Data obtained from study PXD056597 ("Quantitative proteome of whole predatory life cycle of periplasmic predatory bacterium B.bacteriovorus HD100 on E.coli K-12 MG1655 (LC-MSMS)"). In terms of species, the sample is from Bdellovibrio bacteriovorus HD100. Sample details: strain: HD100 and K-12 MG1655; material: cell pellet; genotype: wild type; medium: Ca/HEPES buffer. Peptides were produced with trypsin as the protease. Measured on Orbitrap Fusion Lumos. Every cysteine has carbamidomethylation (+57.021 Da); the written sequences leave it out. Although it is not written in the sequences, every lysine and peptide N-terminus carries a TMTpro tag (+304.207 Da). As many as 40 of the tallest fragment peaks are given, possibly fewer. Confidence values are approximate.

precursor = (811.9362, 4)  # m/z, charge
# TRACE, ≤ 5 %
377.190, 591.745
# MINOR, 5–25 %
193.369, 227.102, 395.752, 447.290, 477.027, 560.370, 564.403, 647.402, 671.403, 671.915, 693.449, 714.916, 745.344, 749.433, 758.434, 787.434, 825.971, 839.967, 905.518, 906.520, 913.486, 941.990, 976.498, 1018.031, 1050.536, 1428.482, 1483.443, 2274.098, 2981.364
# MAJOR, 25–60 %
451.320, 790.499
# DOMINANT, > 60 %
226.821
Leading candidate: LKEFSGASSYM[Oxidation]GSELQDPEIK
ID confidence: almost certain
Modified residues: oxidation on M11
Elemental formula: C125[13C]21H233N27[15N]6O46S
Theoretical neutral mass: 3243.7155 Da
Precursor mass error: +0.1 ppm
Matched intensity: 47%
Organism: Bdellovibrio bacteriovorus
Residues whose order the peaks leave open: L1-A7, S13-Q16
Peak assignments: internal-PE at 227.102, y4²⁺ at 395.752, y1 at 451.320, y2 at 564.403, b7²⁺ at 671.403, y3 at 693.449, b8²⁺ at 714.916, b9-H2O²⁺ at 749.433, b9²⁺ at 758.434, y4 at 790.499, b10²⁺ at 839.967, y5 at 905.518, b11²⁺ at 913.486, b12²⁺ at 941.990, b13-H2O²⁺ at 976.498